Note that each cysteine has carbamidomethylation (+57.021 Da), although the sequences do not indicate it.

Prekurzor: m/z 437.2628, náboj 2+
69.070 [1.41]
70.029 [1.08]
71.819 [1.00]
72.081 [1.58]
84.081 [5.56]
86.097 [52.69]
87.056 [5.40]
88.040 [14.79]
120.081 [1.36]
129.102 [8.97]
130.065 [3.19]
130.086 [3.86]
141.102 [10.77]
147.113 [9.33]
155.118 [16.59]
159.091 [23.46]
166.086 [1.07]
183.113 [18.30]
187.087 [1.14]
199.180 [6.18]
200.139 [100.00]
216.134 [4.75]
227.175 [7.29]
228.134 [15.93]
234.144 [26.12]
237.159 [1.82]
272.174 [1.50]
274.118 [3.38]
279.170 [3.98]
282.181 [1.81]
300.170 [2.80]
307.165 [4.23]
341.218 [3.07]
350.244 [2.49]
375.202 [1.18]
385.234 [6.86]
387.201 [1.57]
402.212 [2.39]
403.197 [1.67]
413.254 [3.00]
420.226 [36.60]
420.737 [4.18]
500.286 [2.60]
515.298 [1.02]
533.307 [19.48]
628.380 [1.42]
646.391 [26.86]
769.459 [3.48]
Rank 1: NILLWSK, probability 99%
Modified residues: none
Theoretical neutral mass: 872.5120 Da
Precursor mass error: -1.1 ppm
Order taken from the database: N1-I2
Assigned peaks: [(200.139, "a_2"), (86.097, "L/I immonium"), (420.226, "y_3"), (646.391, "y_5"), (234.144, "y_2"), (159.091, "W immonium"), (533.307, "y_4"), (228.134, "b_2"), (147.113, "y_1"), (129.102, "y_1-H2O"), (227.175, "int. IL"), (199.180, "int. IL-CO"), (84.081, "K-NH3 immonium"), (87.056, "a_1"), (216.134, "y_2-H2O"), (130.086, "y_1-NH3"), (274.118, "int. WS"), (341.218, "b_3"), (413.254, "int. LLW"), (300.170, "int. LW"), (500.286, "int. LLWS"), (402.212, "y_3-H2O"), (403.197, "y_3-NH3"), (387.201, "int. LWS"), (272.174, "int. LW-CO"), (628.380, "y_5-H2O"), (515.298, "y_4-H2O")]

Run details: The sample comes from Segatella baroniae B14. Recorded for this sample: strain: B14; material: cells; medium: M2-B. Digest: trypsin. Instrument and fragmentation method: Q Exactive HF, HCD.